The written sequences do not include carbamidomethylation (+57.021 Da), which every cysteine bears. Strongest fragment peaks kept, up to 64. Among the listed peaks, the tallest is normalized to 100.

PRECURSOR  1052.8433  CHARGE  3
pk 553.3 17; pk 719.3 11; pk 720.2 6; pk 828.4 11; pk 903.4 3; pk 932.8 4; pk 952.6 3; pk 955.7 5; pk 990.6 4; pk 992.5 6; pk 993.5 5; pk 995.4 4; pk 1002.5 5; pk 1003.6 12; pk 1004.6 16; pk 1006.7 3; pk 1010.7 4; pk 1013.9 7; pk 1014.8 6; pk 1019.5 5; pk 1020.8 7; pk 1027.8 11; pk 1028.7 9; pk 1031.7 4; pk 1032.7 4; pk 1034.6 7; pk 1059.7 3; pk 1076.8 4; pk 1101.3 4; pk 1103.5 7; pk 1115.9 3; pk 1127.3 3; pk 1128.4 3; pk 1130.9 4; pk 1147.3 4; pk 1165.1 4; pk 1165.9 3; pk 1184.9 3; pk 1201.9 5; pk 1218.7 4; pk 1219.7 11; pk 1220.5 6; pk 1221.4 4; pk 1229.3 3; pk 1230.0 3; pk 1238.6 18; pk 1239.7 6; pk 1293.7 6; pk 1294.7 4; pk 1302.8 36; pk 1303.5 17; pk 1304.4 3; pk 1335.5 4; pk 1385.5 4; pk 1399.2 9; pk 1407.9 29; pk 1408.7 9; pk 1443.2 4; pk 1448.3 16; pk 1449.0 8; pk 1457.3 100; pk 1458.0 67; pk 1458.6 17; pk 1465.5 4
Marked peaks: y5 553.3; y7 828.4; y18^2+ 1027.8; y22^2+ 1219.7; b7 719.3; b9 903.4; b10 990.6; b11 1103.5; b12 1218.7; b22^2+ 1165.1; b23^2+ 1238.6; b24^2+ 1302.8; b27^2+ 1457.3; b27-H2O^2+ 1448.3; b7 isotope 720.2
Top hit: VQPPSPLPSSIDSNSS(ph)PEEATQFQPIVPK (55%) or VQPPSPLPSSIDSNS(ph)SPEEATQFQPIVPK (20%) or VQPPSPLPSSIDS(ph)NSSPEEATQFQPIVPK (10%)
Protein match: Ankyrin-2 (Ank2, Q8C8R3); Taxon: Mus musculus

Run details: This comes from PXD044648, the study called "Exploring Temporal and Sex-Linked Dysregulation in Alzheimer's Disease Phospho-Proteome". Biological source: Mus musculus. The sample: material: hippocampus; time: 9 months of age; extract: TiO2-enriched phosphopeptides. Digestion of the proteins employed trypsin. Recorded with CID fragmentation (instrument: LTQ Orbitrap Elite). Low-resolution MS/MS; allow 0.5 m/z on fragment masses.